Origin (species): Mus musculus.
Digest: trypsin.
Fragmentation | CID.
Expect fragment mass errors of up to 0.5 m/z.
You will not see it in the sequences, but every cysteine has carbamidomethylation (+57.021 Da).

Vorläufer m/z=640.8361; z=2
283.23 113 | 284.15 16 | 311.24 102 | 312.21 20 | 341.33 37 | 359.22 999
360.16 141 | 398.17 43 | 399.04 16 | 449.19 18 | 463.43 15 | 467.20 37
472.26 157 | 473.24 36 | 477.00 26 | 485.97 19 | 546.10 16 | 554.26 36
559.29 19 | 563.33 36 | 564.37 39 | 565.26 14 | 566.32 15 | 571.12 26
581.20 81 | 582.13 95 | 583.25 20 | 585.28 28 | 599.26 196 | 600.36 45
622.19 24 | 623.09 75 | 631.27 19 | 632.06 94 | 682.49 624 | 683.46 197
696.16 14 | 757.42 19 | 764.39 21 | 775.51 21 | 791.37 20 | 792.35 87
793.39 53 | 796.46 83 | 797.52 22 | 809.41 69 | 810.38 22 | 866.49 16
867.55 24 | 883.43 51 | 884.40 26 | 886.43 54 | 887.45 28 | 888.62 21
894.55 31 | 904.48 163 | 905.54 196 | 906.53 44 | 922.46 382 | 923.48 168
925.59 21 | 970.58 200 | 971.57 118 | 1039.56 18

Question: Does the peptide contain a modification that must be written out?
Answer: Nope.

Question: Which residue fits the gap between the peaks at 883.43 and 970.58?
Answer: gap=87.15; residue=serine (S); residue mass=87.03

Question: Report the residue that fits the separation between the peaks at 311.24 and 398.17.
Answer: Taking the difference yields 86.93, in agreement with serine (S), residue mass 87.03.

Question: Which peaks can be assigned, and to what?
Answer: [(359.22, "y(3)"), (472.26, "y(4)"), (682.49, "y(6)"), (796.46, "y(7)"), (883.43, "y(8)"), (970.58, "y(9)"), (311.24, "b(2)"), (398.17, "b(3)"), (599.26, "b(5)"), (809.41, "b(7)"), (922.46, "b(8)"), (467.20, "b(4)-18"), (581.20, "b(5)-18"), (582.13, "b(5)-17"), (791.37, "b(7)-18"), (792.35, "b(7)-17"), (904.48, "b(8)-18"), (905.54, "b(8)-17"), (283.23, "a(2)"), (894.55, "a(8)"), (632.06, "prec-18^2+"), (360.16, "y(3) M+1"), (399.04, "b(3) M+1"), (473.24, "y(4) M+1"), (583.25, "b(5)-17 M+1"), (600.36, "b(5) M+1"), (683.46, "y(6) M+1"), (793.39, "b(7)-17 M+1"), (797.52, "y(7) M+1"), (810.38, "b(7) M+1"), (884.40, "y(8) M+1"), (906.53, "b(8)-17 M+1"), (923.48, "b(8) M+1"), (971.57, "y(9) M+1")]

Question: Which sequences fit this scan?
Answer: YFSSNPIIPSR
Confidence in the match: 99%
Close rivals: none

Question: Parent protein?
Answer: Corneodesmosin (Cdsn, Q7TPC1), residues 377 to 387.

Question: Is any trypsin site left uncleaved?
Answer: None.

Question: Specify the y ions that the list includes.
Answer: y3, y4, y6, y7, y8 and y9.

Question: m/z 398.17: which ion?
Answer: The signal at m/z 398.17 corresponds to b(3), namely the first 3 residues (YFS), charge 1+.